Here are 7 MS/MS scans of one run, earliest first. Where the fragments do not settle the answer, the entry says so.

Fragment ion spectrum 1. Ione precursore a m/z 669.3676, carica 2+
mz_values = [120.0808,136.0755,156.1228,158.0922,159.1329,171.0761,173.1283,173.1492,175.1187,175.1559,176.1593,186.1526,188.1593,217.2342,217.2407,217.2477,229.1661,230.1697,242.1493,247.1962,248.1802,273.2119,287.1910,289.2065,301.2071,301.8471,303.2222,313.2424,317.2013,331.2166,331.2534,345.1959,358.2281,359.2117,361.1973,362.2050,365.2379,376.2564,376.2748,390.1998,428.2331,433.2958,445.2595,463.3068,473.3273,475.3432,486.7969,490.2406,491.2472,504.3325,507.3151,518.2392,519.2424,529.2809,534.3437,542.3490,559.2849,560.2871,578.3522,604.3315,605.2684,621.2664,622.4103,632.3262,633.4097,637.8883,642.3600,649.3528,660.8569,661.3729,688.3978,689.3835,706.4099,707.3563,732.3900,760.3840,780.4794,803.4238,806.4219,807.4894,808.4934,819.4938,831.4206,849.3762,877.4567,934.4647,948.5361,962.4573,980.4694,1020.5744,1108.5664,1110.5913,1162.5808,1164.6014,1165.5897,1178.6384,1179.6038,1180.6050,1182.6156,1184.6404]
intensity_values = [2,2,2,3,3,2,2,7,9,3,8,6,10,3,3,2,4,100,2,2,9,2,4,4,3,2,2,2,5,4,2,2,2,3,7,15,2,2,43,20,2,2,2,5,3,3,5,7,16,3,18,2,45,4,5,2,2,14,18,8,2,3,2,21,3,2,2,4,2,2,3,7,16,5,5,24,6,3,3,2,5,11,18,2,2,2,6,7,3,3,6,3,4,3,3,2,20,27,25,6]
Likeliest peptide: (+229.16)-C(+57.02)EIQAMK(+229.16)
Match confidence: 99%
Next best: none in contention
Formula: C51[13C]8H102N12[15N]2O16S2 | Mass error: -3.2 ppm | Observed mass: 1336.721 Da | Cleavage: one end was not made by the enzyme
Fragment annotation: 230.1697 is cleaved tag; 345.1959 is y4-NH3++; 362.2050 is a1+; 376.2748 is y1+; 390.1998 is b1+; 491.2472 is a2+; 507.3151 is y2+; 519.2424 is b2+; 578.3522 is y3+; 604.3315 is a3+; 632.3262 is b3+; 660.8569 is p-NH3++; 688.3978 is y4-H2O+; 689.3835 is y4-NH3+; 706.4099 is y4+; 732.3900 is a4+; 760.3840 is b4+; 803.4238 is a5+; 819.4938 is y5+; 831.4206 is b5+; 934.4647 is a6+; 948.5361 is y6+; 962.4573 is b6+

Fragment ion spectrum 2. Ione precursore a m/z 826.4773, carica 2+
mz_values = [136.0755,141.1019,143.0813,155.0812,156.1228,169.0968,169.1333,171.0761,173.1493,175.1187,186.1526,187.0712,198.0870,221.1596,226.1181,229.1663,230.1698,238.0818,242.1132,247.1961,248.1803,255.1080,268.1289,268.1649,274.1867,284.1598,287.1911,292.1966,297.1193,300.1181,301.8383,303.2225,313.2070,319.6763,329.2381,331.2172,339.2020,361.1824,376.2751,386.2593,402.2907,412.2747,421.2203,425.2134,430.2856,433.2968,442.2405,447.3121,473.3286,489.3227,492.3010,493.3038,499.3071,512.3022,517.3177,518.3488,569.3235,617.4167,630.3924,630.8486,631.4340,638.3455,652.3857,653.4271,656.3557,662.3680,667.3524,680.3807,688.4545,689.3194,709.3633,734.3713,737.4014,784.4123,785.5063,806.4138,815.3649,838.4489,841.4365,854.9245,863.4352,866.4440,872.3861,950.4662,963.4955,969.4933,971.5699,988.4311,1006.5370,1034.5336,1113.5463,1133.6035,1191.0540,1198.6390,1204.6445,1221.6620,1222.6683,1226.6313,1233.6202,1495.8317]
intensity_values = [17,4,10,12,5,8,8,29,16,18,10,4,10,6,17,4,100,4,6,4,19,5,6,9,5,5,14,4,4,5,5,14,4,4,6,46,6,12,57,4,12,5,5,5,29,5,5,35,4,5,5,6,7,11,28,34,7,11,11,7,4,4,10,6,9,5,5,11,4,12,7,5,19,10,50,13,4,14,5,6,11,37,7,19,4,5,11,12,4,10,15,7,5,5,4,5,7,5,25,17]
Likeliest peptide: (+229.16)-TVSYGEPAVAAK(+229.16) selected as M+1
Match confidence: 99%
Next best: none in contention
Formula: C69[13C]8H125N15[15N]2O22 | Observed mass: 1650.940 Da (M+1 peak)
Fragment annotation: 136.0755 is immonium Y; 230.1698 is cleaved tag; 268.1649 is int PAV; 303.2225 is a1+; 331.2172 is b1+; 339.2020 is int PAVA; 376.2751 is y1+; 402.2907 is a2+; 412.2747 is b2-H2O+; 430.2856 is b2+; 447.3121 is y2+; 489.3227 is a3+; 499.3071 is b3-H2O+; 517.3177 is b3+; 518.3488 is y3+; 617.4167 is y4+; 652.3857 is a4+; 662.3680 is b4-H2O+; 680.3807 is b4+; 688.4545 is y5+; 737.4014 is b5+; 785.5063 is y6+; 838.4489 is a6+; 866.4440 is b6+; 963.4955 is b7+; 971.5699 is y8+; 1006.5370 is a8+; 1034.5336 is b8+; 1133.6035 is b9+; 1204.6445 is b10+; 1221.6620 is y10+; 1222.6683 is y10+ isotope

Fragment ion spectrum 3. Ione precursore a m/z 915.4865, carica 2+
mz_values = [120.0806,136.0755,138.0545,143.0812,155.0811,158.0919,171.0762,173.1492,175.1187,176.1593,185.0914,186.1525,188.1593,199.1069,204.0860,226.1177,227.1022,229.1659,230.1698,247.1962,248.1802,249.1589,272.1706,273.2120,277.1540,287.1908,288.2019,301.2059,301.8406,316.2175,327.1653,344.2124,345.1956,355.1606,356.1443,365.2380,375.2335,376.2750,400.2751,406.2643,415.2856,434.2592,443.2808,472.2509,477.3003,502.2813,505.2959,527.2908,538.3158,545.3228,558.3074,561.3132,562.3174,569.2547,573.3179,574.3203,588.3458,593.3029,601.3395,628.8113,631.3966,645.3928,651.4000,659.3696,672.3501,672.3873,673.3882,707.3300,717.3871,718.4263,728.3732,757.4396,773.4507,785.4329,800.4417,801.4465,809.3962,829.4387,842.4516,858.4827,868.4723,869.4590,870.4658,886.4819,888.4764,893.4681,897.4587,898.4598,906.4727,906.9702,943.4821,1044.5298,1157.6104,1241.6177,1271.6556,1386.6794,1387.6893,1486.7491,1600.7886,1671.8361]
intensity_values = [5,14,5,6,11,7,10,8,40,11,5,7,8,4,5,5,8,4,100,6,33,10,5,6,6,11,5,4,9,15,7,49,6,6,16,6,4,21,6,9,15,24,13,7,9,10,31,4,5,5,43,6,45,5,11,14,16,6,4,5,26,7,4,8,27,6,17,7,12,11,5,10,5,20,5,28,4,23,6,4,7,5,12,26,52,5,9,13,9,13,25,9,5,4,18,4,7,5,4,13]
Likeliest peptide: (+229.16)-NVDNLTPEEVNSLR selected as M+1
Match confidence: 99%
Next best: none in contention
Formula: C74[13C]4H130N21[15N]O28 | Observed mass: 1828.958 Da (M+1 peak)
Fragment annotation: 158.0919 is y1-NH3+; 175.1187 is y1+; 230.1698 is cleaved tag; 288.2019 is y2+; 316.2175 is a1+; 344.2124 is b1+; 356.1443 is int PEE; 375.2335 is y3+; 415.2856 is a2+; 443.2808 is b2+; 558.3074 is b3+; 569.2547 is int PEEVN; 588.3458 is y5+; 672.3501 is b4+; 717.3871 is y6+; 757.4396 is a5+; 785.4329 is b5+; 858.4827 is a6+; 868.4723 is b6-H2O+; 869.4590 is b6-NH3+; 870.4658 is b6-NH3+ isotope; 886.4819 is b6+; 906.4727 is p-NH3++; 906.9702 is p-NH3++ isotope; 943.4821 is y8+; 1044.5298 is y9+; 1157.6104 is y10+; 1241.6177 is b9+; 1271.6556 is y11+; 1386.6794 is y12+; 1387.6893 is y12+ isotope

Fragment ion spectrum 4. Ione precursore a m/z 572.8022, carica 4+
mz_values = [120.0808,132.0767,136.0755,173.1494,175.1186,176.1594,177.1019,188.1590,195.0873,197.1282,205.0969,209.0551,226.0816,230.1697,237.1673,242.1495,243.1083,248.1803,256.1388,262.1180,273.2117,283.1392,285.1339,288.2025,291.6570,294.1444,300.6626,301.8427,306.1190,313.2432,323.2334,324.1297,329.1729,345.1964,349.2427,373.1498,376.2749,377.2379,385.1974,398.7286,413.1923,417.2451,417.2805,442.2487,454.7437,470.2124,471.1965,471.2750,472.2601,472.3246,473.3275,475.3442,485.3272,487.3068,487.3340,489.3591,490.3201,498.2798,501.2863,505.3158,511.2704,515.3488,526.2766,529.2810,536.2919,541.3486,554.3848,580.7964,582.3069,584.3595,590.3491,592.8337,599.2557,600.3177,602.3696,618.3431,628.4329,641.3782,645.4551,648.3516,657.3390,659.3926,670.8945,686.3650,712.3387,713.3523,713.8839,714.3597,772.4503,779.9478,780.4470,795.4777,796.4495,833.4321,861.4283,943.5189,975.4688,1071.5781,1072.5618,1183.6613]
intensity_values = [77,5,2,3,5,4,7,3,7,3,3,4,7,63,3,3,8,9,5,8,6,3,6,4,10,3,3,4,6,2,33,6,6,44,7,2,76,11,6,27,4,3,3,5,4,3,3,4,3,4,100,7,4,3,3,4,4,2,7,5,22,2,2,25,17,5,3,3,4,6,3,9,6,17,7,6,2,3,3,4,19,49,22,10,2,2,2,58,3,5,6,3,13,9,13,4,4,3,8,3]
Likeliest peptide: (+229.16)-DPSAGGFNQLGAFHGEPK(+229.16) selected as M+1
Match confidence: 99%
Next best: none in contention
Formula: C97[13C]8H157N25[15N]2O30 | Observed mass: 2287.180 Da (M+1 peak)
Fragment annotation: 120.0808 is immonium F; 177.1019 is int GF-CO; 195.0873 is int HG; 205.0969 is int GF; 230.1697 is cleaved tag; 237.1673 is y2++; 242.1495 is int QL; 243.1083 is int NQ; 262.1180 is int FN; 285.1339 is int FH; 306.1190 is int HGE-H2O; 324.1297 is int HGE; 345.1964 is b1+; 376.2749 is y1+; 398.7286 is y5++; 413.1923 is int GAFH; 442.2487 is b2+; 471.1965 is int FHGE; 472.2601 is y6++; 473.3275 is y2+; 501.2863 is a3+; 511.2704 is b3-H2O+; 529.2810 is b3+; 536.2919 is y8++; 582.3069 is b4-H2O+; 584.3595 is y3-H2O+; 592.8337 is y9++; 600.3177 is b4+; 602.3696 is y3+; 641.3782 is y4-H2O+; 648.3516 is y10-NH3++; 657.3390 is b5+; 659.3926 is y4+; 686.3650 is a6+; 713.8839 is y11++; 714.3597 is b6+; 796.4495 is y5+; 833.4321 is a7+; 861.4283 is b7+; 943.5189 is y6+; 975.4688 is b8+; 1071.5781 is y8+

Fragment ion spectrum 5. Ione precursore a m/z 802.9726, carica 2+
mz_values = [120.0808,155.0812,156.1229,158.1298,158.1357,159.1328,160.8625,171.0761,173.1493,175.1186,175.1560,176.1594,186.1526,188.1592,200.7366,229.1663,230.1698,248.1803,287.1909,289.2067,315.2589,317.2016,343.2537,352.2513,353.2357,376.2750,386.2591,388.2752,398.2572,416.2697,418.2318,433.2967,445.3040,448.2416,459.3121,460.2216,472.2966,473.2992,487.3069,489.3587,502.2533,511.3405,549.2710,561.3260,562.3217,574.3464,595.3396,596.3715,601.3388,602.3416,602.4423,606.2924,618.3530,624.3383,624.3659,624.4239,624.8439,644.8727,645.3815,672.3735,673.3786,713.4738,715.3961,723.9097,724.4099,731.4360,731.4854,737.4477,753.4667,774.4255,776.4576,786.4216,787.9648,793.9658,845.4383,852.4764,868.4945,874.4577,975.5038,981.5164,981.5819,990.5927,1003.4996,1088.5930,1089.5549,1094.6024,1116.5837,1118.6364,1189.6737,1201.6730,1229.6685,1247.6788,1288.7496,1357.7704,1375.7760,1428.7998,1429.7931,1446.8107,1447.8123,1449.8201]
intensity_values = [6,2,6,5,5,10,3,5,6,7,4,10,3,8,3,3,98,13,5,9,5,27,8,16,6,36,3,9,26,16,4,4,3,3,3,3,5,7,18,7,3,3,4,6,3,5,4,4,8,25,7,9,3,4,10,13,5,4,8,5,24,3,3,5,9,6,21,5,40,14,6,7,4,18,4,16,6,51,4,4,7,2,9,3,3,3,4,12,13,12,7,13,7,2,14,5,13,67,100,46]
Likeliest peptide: (+229.16)-SVAHIDELIK(+229.16), carrying a sodium ion in place of a proton (+21.982 Da) at an undetermined site
Match confidence: 90%
Next best: none in contention
Observed mass: 1603.931 Da
Fragment annotation: 230.1698 is cleaved tag; 289.2067 is a1+; 317.2016 is b1+; 376.2750 is y1+; 388.2752 is a2+; 398.2572 is b2-H2O+; 416.2697 is b2+; 459.3121 is a3+; 487.3069 is b3+; 489.3587 is y2+; 502.2533 is b7++; 595.3396 is y8++; 596.3715 is a4+; 602.4423 is y3+; 624.3659 is b4+; 644.8727 is y9++; 713.4738 is y4-H2O+; 731.4854 is y4+; 737.4477 is b5+; 793.9658 is p-H2O++; 868.4945 is y5+; 874.4577 is b6+; 975.5038 is a7+; 981.5819 is y6+; 1003.4996 is b7+; 1088.5930 is a8+; 1116.5837 is b8+; 1118.6364 is y7+; 1189.6737 is y8+; 1201.6730 is a9+; 1229.6685 is b9+; 1288.7496 is y9+

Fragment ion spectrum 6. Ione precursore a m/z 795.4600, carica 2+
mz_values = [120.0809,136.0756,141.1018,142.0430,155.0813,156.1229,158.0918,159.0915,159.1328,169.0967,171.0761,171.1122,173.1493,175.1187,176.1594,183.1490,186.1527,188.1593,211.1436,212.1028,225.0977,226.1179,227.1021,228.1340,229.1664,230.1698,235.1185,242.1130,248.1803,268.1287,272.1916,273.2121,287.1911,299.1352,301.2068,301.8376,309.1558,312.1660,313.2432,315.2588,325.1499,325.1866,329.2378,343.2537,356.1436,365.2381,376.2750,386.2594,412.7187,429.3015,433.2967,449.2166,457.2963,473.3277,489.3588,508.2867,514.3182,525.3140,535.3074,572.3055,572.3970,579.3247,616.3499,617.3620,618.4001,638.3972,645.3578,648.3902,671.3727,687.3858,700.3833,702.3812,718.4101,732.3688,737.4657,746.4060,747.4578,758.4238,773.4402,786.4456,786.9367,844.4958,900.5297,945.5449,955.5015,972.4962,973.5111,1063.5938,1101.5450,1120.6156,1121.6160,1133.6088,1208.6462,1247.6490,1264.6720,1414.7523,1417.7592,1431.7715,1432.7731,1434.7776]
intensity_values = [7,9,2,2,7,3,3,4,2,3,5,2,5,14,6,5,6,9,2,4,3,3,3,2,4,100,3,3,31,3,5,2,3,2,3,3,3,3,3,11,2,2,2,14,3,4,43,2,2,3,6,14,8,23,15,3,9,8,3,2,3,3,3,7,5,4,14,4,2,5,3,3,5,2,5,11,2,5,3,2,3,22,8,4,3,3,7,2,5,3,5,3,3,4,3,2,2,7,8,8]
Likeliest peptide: (+229.16)-LNGMTPEELK(+229.16)
Match confidence: 90%
Next best: none in contention
Formula: C64[13C]8H122N14[15N]2O21S | Mass error: +9.7 ppm | Observed mass: 1588.905 Da | Cleavage: one end was not made by the enzyme
Fragment annotation: 230.1698 is cleaved tag; 315.2588 is a1+; 343.2537 is b1+; 356.1436 is int PEE; 376.2750 is y1+; 429.3015 is a2+; 457.2963 is b2+; 489.3588 is y2+; 514.3182 is b3+; 617.3620 is a4+; 618.4001 is y3+; 645.3578 is b4+; 718.4101 is a5+; 746.4060 is b5+; 786.4456 is p-H2O++; 786.9367 is p-NH3++; 844.4958 is y5+; 945.5449 is y6+; 972.4962 is b7+; 1101.5450 is b8+; 1133.6088 is y8+; 1247.6490 is y9+

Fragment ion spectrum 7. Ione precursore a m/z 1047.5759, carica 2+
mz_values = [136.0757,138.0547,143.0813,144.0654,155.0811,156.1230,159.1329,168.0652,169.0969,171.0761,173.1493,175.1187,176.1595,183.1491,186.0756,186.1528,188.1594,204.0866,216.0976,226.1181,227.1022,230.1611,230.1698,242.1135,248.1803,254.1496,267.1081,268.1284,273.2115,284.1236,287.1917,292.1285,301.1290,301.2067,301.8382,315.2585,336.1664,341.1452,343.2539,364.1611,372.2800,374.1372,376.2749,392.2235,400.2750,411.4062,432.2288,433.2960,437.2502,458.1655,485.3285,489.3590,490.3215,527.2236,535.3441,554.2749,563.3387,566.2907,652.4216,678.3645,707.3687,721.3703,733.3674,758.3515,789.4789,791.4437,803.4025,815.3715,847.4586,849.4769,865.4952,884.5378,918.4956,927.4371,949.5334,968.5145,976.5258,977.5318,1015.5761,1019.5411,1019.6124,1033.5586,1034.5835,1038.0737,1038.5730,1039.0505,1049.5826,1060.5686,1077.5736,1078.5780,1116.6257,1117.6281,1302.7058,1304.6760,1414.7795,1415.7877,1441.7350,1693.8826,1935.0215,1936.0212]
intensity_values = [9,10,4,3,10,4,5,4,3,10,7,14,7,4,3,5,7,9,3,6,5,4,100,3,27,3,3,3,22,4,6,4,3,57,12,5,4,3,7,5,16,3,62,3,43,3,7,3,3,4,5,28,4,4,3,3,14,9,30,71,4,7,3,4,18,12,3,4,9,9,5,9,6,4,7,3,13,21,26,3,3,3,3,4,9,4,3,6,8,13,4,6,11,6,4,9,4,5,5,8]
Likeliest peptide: (+229.16)-AVYDLGQ(+0.98)TPEHYIK(+229.16) selected as M+1
Match confidence: 45%
Next best: (+229.16)-AVYDLGQTPEHYIK(+229.16) selected as M+2 (prob. 40%)
Either deamidation, or the instrument picked a heavier isotope.
Observed mass: 2093.137 Da (M+1 peak)
Fragment annotation (top candidate): 136.0757 is immonium Y; 227.1022 is int PE; 230.1698 is cleaved tag; 267.1081 is int EH; 273.2115 is a1+; 301.1290 is int HY; 301.2067 is b1+; 364.1611 is int PEH; 372.2800 is a2+; 376.2749 is y1+; 400.2750 is b2+; 489.3590 is y2+; 527.2236 is int PEHY; 535.3441 is a3+; 563.3387 is b3+; 652.4216 is y3+; 678.3645 is b4+; 721.3703 is b11++; 789.4789 is y4+; 791.4437 is b5+; 977.5318 is b7+; 1015.5761 is y6+; 1038.0737 is p-H2O++; 1038.5730 is p-NH3++; 1060.5686 is b8-H2O+; 1078.5780 is b8+; 1116.6257 is y7+; 1117.6281 is y7+ isotope; 1302.7058 is y9+; 1304.6760 is b10+; 1415.7877 is y10+; 1441.7350 is b11+; 1693.8826 is y12+

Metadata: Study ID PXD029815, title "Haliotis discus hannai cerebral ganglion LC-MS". The sample originates from Haliotis discus hannai. Experimental condition: run type: fraction series; material: cerebral ganglion; time of day: 00:00 (group D) and 12:00 (group L) mixed in TMT set. The enzyme used for digestion was trypsin. Instrument: LTQ FT (fragmentation by HCD).